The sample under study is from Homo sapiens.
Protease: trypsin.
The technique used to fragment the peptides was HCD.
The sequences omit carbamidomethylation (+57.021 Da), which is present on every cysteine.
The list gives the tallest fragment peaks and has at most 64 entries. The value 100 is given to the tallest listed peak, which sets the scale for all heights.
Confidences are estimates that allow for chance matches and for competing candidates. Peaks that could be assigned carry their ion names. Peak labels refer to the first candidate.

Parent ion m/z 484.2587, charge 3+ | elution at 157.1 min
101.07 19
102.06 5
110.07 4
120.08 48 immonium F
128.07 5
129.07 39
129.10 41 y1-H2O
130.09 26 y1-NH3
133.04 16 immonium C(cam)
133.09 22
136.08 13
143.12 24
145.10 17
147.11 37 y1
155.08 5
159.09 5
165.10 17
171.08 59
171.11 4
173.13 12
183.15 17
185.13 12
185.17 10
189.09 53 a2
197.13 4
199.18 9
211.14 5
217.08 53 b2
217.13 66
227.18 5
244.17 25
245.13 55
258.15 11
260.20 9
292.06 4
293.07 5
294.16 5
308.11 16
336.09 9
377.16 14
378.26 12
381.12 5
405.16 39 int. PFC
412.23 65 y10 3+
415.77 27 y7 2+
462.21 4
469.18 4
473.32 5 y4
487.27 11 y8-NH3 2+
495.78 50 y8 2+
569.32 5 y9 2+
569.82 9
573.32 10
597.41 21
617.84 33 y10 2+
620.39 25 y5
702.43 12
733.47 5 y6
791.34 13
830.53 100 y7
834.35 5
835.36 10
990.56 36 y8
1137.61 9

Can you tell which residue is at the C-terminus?
It is lysine (K).

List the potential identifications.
{"TDPFCPIFRLGK": "99%"}